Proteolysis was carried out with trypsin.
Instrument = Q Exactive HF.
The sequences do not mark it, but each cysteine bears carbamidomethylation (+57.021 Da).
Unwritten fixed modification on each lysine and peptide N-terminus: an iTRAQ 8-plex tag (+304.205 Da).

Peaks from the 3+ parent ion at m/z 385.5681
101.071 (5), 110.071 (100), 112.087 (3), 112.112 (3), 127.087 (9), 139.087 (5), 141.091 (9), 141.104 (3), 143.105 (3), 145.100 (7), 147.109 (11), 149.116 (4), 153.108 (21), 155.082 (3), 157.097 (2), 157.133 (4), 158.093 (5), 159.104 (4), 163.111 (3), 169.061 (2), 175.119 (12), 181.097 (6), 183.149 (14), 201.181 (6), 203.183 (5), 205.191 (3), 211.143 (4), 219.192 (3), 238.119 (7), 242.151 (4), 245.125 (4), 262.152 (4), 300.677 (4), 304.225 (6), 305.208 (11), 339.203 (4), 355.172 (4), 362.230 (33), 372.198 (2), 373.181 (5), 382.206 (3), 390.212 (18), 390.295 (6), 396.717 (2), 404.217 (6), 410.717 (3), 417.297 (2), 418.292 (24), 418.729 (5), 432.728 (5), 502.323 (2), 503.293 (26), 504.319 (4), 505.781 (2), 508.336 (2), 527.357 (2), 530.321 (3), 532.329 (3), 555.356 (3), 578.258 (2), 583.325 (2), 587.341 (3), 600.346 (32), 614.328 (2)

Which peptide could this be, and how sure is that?
IHPLQSR 0.99

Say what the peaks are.
Imm-H 110.071
y5 600.346
y4 503.293
b1 418.292
y3 390.212
int(PL-CO) 183.149
y1 175.119
y1-NH3 158.093
Imm-Q 101.071
y3-NH3 373.181
int(PL) 211.143
int(LQ) 242.151
int(PLQ) 339.203
y2 262.152
y5 2+ 300.677
y2-NH3 245.125
b2 555.356
Imm-R-NH3 112.087
a2 527.357
y5-NH3 583.325
y3-H2O 372.198

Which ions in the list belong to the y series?
y1, y2, y3, y4 and y5.

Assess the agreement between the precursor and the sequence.
The expected m/z is 385.5698, making the error -4.3 ppm.

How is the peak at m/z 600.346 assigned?
mz=600.346; ion=y5; description=the last 5 residues (PLQSR), charge 1+